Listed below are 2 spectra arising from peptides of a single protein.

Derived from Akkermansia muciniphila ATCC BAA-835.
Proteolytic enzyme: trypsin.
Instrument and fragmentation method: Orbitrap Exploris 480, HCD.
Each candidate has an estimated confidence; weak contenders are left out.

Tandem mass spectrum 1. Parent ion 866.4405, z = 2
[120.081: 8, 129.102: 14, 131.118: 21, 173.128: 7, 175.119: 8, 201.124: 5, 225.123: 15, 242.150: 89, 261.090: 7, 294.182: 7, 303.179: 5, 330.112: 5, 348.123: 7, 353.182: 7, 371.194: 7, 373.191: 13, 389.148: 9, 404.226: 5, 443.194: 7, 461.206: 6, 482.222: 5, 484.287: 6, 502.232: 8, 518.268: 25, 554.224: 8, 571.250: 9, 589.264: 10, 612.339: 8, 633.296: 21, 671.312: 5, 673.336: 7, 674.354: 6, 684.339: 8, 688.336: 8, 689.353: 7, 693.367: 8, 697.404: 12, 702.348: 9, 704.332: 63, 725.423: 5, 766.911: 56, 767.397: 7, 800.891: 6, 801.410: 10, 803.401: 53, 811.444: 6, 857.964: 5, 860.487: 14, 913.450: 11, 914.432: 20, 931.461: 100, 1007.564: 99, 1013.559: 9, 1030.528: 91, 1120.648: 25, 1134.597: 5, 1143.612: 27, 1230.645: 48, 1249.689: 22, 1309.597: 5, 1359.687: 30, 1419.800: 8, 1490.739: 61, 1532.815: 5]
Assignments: 175.119 (y1 +R), 303.179 (y3 +GA), 404.226 (y4 +T), 518.268 (y5 +N), 633.296 (y6 +D), 704.332 (y7 +A), 803.401 (y8 +V), 931.461 (y9 +Q), 1030.528 (y10 +V), 1143.612 (y11 +L), 1230.645 (y12 +S), 1359.687 (y13 +E), 1490.739 (y14 +M), 242.150 (b2 +IQ), 373.191 (b3 +M), 502.232 (b4 +E), 589.264 (b5 +S), 702.348 (b6 +L), 801.410 (b7 +V), 913.450 (y9-H2O), 914.432 (y9-NH3), 800.891 (y15-H2O^2), 225.123 (b2-NH3), 571.250 (b5-H2O), 684.339 (b6-H2O), 674.354 (a6), 173.128 (internal SL-CO), 201.124 (internal SL), 261.090 (internal ME), 330.112 (internal MES-H2O), 348.123 (internal MES), 389.148 (internal QME), 461.206 (internal MESL)
Proposed sequence: IQMESLVQVADNTGAR, probability 99%

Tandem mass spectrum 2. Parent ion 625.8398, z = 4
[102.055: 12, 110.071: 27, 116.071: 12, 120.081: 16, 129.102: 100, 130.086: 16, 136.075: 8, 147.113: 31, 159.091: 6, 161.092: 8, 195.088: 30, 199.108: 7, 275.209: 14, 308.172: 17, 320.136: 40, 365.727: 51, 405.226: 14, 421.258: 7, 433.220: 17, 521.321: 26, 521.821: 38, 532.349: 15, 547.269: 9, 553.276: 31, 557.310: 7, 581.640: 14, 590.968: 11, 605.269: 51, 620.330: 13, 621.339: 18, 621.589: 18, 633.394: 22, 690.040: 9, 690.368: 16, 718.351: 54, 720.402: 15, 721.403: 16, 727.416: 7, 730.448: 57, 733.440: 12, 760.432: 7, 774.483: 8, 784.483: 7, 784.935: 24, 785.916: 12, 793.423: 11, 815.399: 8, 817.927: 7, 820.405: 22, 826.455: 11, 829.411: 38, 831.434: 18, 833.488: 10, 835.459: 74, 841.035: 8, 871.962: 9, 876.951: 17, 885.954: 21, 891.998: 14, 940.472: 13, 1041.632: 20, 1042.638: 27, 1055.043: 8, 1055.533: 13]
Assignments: 147.113 (y1 +K), 275.209 (y2 +K), 532.349 (y5 +ASV), 633.394 (y6 +T), 730.448 (y7 +P), 365.727 (y7^2), 784.935 (y14^2), 835.459 (y15^2 +T), 557.310 (y15^3), 891.998 (y16^2 +I), 690.040 (y19^3 +GDI), 320.136 (b3 +(pyro)-QAH), 433.220 (b4 +I), 605.269 (b6 +GD), 718.351 (b7 +I), 831.434 (b8 +I), 829.411 (b15^2), 553.276 (b15^3), 885.954 (b16^2 +I), 590.968 (b16^3), 129.102 (y1-H2O), 130.086 (y1-NH3), 826.455 (y15-H2O^2), 820.405 (b15-H2O^2), 876.951 (b16-H2O^2), 1055.043 (b20-H2O^2), 1055.533 (b20-NH3^2), 405.226 (a4), 621.339 (precursor-H2O^4), 621.589 (precursor-NH3^4), 199.108 (internal PT), 308.172 (internal HIG), 102.055 (imm. E), 110.071 (imm. H), 690.368 (y19^3 13C)
Proposed sequence: (pyro)-QAHIGDIITCHIRESIPTASVKK, probability 99%

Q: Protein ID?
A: Large ribosomal subunit protein uL14 (rplN, B2UMS9).

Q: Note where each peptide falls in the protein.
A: IQMESLVQVADNTGAR (2-17), QAHIGDIITCHIRESIPTASVKK (31-53).

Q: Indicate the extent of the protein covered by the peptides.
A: 39/121 residues (32%).